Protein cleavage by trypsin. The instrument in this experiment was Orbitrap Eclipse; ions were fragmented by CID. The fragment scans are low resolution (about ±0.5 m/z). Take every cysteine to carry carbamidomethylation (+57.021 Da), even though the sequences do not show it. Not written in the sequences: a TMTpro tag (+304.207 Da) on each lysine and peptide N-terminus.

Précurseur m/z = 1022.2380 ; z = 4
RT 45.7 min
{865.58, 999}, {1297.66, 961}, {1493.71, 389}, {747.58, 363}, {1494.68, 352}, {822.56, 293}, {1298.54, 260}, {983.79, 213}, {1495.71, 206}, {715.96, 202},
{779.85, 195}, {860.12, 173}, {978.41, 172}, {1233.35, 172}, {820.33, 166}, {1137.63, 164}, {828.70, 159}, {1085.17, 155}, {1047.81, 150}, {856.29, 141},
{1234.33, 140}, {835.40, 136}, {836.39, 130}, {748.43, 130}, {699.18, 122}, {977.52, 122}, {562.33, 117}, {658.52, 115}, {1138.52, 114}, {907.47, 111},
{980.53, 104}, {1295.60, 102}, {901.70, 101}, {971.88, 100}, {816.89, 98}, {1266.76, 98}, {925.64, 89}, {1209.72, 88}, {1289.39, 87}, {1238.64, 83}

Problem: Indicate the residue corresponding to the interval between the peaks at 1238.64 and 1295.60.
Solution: It works out to 56.96, which fits glycine (G) (residue mass 57.02).

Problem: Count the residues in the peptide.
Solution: The peptide is 31 residues long.

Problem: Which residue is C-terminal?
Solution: Arginine [R].

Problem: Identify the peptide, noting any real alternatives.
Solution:
1) KAAEAHVDAHYYEQNEQPTGTCAACITGDNR | high, 99%

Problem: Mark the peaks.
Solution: b17^3 865.58; y14 1493.71; y14^2 747.58; y14 13C 1494.68; b8^2 715.96; b15^3 779.85; b16^2 1233.35; b10^2 820.33; y10 1137.63; b13^2 1047.81; y7 835.40; y9 977.52; y5 562.33; b7^2 658.52; y10 13C 1138.52; y12 1295.60; b11^2 901.70; b29^3 1266.76; y11 1238.64